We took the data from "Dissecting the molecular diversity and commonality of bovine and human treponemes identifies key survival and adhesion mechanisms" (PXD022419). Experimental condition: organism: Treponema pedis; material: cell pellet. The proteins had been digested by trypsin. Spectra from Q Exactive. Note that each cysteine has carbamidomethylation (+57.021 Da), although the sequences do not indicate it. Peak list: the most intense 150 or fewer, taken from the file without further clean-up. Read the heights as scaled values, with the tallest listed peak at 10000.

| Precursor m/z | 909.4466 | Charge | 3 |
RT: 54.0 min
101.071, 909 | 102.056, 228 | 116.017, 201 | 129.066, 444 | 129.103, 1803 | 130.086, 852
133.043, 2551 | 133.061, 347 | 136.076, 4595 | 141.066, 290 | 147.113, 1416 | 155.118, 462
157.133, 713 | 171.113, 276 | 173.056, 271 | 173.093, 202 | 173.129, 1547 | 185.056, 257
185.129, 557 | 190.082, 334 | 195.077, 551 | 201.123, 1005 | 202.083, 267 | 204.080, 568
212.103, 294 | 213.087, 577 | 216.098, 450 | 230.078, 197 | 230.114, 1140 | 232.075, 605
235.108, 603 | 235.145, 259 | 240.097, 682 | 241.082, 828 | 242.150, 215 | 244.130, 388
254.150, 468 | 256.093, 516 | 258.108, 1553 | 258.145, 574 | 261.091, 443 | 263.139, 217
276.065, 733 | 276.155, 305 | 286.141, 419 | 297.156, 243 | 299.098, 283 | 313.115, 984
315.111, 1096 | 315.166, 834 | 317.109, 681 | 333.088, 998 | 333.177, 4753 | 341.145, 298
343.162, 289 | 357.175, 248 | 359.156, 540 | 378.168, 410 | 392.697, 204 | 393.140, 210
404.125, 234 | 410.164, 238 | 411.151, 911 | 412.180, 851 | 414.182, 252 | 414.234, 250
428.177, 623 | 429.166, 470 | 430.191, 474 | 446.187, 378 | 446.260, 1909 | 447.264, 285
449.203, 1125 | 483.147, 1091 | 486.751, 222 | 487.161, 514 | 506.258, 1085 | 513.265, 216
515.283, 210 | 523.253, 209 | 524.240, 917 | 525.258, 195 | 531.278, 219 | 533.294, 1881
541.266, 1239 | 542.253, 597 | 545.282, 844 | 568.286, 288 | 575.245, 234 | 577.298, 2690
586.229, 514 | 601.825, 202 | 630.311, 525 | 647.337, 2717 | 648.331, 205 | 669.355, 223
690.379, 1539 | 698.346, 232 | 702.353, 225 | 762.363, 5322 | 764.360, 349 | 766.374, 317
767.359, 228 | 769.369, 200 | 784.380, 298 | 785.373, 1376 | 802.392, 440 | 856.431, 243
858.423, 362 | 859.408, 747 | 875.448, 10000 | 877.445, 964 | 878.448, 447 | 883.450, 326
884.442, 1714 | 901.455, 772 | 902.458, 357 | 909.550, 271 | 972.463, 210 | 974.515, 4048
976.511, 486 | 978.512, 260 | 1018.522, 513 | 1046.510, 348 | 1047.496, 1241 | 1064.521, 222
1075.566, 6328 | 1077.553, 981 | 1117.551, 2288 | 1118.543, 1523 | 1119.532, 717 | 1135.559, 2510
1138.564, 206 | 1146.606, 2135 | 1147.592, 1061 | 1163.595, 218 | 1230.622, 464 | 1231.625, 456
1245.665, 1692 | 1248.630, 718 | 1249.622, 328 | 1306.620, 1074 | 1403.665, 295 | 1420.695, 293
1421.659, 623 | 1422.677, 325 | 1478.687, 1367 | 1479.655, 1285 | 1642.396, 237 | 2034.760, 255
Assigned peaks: a1 101.071, E immonium 102.056, y1-H2O 129.103, y1-NH3 130.086, C(cam) immonium 133.043, Y immonium 136.076, y1 147.113, internal AI-CO 157.133, internal IG 171.113, internal GD 173.056, internal AT 173.093, internal SI-CO 173.129, internal AI 185.129, internal SI 201.123, internal NS 202.083, internal CA-CO 204.080, internal DN 230.078, a2 230.114, internal CA 232.075, internal YA 235.108, internal VY-CO 235.145, b2-H2O 240.097, b2-NH3 241.082, internal AIG 242.150, internal KD 244.130, b2 258.108, y2-H2O 258.145, internal VY 263.139, internal DC 276.065, y2 276.155, internal IGD 286.141, internal DNS-H2O 299.098, y3-H2O 315.166, internal DNS 317.109, internal GDC 333.088, y3 333.177, b3-H2O 341.145, internal LDN 343.162, internal AIGD 357.175, b3 359.156, internal DVY 378.168, b7-H2O 2+ 392.697, internal GDCA 404.125, b4-H2O 428.177, b4-NH3 429.166, internal LDNS 430.191, b4 446.187, y4 446.260, y4 iso1 447.264, internal DVYA 449.203, internal KDVY 506.258, y5-H2O 515.283, y5 533.294, b5-H2O 541.266, b10 2+ 568.286, y6-NH3 630.311, y6 647.337, b6-H2O 669.355, y7 762.363, b7-H2O 784.380, b7-NH3 785.373, b7 802.392, y8-NH3 858.423, y8 875.448, b8-H2O 883.450, b8-NH3 884.442, b8 901.455, b8 iso1 902.458, y9 974.515, b9-H2O 1046.510, b9-NH3 1047.496, b9 1064.521, y10 1075.566, b10-H2O 1117.551, b10 1135.559, y11 1146.606, y12 1306.620, b13-NH3 1403.665, b13 1420.695, y13 1421.659, y14 1478.687
Match: QETSIKDVYAIGDCATVLDNSIGEK (almost certain, 99%)
Mods: only the fixed ones; Precursor mass error: +2.3 ppm; Intensity explained: 72%; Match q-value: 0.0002; From protein: NADH oxidase (TPE_0842, S5ZYX1); Stretches of unproven order: Q1-E2, I5-D7